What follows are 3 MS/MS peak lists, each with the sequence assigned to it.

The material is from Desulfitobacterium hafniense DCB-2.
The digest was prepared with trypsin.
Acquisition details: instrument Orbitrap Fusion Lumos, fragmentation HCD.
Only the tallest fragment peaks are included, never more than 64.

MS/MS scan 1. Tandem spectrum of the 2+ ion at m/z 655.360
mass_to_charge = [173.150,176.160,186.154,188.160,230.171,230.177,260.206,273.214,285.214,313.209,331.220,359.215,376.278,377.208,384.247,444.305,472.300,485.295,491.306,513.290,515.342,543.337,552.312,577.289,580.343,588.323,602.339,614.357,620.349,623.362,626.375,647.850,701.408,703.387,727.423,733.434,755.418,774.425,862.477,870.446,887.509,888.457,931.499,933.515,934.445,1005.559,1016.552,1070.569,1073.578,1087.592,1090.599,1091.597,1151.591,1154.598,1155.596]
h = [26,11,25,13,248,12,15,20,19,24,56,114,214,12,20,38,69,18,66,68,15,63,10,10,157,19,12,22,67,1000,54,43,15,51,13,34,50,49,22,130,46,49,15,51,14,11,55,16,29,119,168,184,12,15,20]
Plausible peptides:
#1 (tmt)-M(ox)AEIEDK(tmt) (0.90)
Ion assignments:
parent-CH4SO^2 623.362
intact tag 230.171
y1 376.278
b6-CH4SO 870.446
b3-CH4SO 513.290
y3 620.349
y2 491.306
b4-CH4SO 626.375
y6 933.515
b5-CH4SO 755.418
y4 733.434
y5 862.477
b2-CH4SO 384.247
b6 934.445
y3-H2O 602.339
b1 377.208
b3 577.289

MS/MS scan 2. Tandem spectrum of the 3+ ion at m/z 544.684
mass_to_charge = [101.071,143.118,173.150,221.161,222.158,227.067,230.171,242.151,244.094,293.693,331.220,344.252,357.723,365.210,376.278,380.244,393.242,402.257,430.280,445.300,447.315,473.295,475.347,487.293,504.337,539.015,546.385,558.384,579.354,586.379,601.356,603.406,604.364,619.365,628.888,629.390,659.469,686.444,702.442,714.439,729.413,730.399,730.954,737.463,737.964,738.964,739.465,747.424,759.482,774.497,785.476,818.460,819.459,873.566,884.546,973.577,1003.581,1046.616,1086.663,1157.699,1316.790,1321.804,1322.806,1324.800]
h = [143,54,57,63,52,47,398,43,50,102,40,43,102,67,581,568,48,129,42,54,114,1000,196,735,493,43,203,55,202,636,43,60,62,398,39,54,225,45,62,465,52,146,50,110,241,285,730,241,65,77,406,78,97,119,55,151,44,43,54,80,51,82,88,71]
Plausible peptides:
#1 (tmt)-K(tmt)GDVDLAVK(tmt) (0.99)
Ion assignments:
b5^2 487.293
y1 376.278
b3^2 380.244
intact tag 230.171
y4 659.469
y3 546.385
b7^2 579.354
y2 475.347
b5 973.577
y6 873.566
b7 1157.699
y5 774.497
b3 759.482
b6 1086.663
b8^2 iso1 629.390
b8^2 628.888

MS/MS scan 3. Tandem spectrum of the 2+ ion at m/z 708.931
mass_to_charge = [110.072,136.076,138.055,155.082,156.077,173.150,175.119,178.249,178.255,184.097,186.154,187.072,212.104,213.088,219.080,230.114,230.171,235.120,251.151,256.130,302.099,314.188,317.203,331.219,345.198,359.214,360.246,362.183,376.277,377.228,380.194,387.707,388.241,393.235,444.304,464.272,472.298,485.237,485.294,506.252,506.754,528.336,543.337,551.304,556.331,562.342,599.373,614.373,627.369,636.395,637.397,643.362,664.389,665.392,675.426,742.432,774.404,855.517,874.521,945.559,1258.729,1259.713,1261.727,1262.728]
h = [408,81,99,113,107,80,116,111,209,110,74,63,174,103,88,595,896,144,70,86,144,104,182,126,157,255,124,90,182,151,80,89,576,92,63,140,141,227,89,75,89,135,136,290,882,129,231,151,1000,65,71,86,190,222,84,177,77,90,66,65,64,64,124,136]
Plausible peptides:
#1 (tmt)-EIAAQIGEK(tmt) (0.99)
Ion assignments:
intact tag 230.171
b1 359.214
y1 376.277
b5 742.432
b4 614.373
b2 472.298
b3 543.337
y3 562.342
a1 331.219
b6 855.517
y4 675.426
y6 874.521
y7 945.559
a2 444.304